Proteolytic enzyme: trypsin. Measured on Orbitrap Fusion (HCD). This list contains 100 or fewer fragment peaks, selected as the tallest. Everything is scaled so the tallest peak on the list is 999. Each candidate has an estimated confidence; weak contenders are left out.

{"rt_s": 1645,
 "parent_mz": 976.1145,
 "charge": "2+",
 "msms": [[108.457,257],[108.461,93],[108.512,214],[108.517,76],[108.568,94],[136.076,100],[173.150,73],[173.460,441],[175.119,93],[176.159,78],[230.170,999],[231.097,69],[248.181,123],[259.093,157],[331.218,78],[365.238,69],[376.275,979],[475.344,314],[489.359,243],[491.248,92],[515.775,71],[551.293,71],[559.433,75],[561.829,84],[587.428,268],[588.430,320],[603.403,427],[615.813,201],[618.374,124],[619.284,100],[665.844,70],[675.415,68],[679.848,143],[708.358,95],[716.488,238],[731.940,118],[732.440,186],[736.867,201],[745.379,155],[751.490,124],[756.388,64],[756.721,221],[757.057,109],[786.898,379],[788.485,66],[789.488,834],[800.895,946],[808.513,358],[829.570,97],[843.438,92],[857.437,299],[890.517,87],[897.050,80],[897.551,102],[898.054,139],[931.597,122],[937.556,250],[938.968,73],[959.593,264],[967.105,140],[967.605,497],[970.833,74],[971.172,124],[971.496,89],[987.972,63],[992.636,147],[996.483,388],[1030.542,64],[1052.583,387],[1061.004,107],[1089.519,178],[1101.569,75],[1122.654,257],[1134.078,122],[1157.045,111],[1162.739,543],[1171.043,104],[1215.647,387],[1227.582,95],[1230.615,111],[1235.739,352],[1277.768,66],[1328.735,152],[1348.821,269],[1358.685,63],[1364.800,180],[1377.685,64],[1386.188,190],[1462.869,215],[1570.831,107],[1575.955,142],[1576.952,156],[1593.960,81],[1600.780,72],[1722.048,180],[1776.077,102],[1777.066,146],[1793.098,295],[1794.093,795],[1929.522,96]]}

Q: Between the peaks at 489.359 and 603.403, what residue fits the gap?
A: A gap of 114.044 fits asparagine (N), residue mass 114.043.

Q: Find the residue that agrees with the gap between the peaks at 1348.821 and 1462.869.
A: gap=114.048; residue=asparagine (N); residue mass=114.043

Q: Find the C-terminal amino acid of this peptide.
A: Lysine [K].

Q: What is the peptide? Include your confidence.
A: [TMT6plex]-K[TMT6plex]SDGIYIINLK[TMT6plex] (0.99)

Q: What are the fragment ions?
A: 230.170 cleaved tag | 376.275 y_1 | 789.488 b_3 | 1162.739 y_8 | 967.605 p-NH3++ | 603.403 y_3 | 1235.739 b_7 | 1348.821 b_8 | 587.428 b_1 | 959.593 b_5 | 1122.654 b_6 | 489.359 y_2 | 716.488 y_4 | 1462.869 b_9 | 732.440 b_9++ isotope | 1364.800 y_10 | 1576.952 b_10 isotope | 992.636 y_6 | 1575.955 b_10 | 967.105 p-H2O++ | 618.374 b_7++ | 931.597 a_5 | 731.940 b_9++ | 136.076 Imm-Y | 829.570 y_5 | 561.829 b_6++ | 559.433 a_1 | 1277.768 y_9 | 788.485 b_10++

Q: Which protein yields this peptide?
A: Small ribosomal subunit protein uS2B (RPSA2, A0A8I5KQE6), residues 42 to 52; the same sequence is also encoded elsewhere (other genes: 1).

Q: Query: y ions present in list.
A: y1, y2, y3, y4, y5, y6, y8, y9 and y10.

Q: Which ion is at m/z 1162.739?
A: Ion y_8 is the peak at m/z 1162.739: the last 8 residues (GIYIINLK), charge 1+.